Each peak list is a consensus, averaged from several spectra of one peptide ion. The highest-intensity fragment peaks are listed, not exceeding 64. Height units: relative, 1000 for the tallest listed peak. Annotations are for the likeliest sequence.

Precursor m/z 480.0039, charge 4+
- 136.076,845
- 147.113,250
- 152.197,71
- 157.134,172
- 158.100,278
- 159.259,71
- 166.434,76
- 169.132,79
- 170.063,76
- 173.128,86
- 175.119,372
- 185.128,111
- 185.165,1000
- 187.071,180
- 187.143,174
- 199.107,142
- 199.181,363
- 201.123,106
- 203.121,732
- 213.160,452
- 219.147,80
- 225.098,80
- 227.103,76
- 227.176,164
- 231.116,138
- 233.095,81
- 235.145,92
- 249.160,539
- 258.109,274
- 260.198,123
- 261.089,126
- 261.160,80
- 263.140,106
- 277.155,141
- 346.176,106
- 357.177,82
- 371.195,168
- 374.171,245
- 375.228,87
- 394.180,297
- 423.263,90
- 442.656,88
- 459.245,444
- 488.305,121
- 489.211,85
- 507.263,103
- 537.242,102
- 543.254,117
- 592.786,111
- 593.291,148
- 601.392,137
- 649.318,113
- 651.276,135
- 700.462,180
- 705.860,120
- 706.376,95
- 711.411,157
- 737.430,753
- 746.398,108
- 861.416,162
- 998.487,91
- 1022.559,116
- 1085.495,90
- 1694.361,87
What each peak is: 147.11 y1 | 260.20 y2 | 423.26 y3 | 861.42 y7 | 998.49 y8 | 1085.50 y9 | 543.25 y9^2 | 592.79 y10^2 | 649.32 y11^2 | 705.86 y12^2 | 231.12 b2 | 394.18 b3 | 507.26 b4 | 203.12 a2 | 136.08 Imm-Y | 593.29 y10^2 iso1
Call: MVYIIIVSHGHEDYIK
Estimated confidence: 0.99
Alternatives: none close
Mods: none; Monoisotopic mass: 1915.9866 Da; Protein: Rhamnosyltransferase WbbL (wbbL, P36667); Order taken from the database: M1-V2, G10-D13

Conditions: The sample originates from Escherichia coli. For these spectra the fragmentation method was HCD.